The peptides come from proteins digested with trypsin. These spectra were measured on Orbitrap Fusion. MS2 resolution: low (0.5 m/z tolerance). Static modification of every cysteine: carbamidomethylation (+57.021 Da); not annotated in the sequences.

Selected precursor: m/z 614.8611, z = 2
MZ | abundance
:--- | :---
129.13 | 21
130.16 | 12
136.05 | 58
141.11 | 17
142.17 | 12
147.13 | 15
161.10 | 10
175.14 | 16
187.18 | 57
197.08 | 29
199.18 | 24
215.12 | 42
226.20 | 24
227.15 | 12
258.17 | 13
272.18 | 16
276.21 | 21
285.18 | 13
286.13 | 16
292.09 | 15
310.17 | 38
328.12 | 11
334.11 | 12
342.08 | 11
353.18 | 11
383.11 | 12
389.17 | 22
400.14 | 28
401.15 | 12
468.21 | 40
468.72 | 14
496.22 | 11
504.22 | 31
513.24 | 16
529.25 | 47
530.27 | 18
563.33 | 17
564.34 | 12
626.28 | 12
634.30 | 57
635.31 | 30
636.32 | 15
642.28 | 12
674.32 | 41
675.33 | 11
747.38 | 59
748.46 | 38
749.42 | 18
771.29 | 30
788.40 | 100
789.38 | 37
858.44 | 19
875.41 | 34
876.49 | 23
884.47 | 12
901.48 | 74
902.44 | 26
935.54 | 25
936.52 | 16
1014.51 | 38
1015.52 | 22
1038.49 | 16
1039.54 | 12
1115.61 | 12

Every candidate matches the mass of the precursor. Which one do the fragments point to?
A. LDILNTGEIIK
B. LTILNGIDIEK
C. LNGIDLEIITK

Answer: B, LTILNGIDIEK.

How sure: 99%
Peak assignments: 129.13 y1-H2O | 147.13 y1 | 187.18 a2 | 197.08 b2-H2O | 215.12 b2 | 276.21 y2 | 310.17 b3-H2O | 328.12 b3 | 389.17 y3 | 504.22 y4 | 674.32 y6 | 675.33 y6 iso1 | 788.40 y7 | 789.38 y7 iso1 | 884.47 y8-NH3 | 901.48 y8 | 902.44 y8 iso1 | 935.54 b9-H2O | 1014.51 y9 | 1015.52 y9 iso1 | 1115.61 y10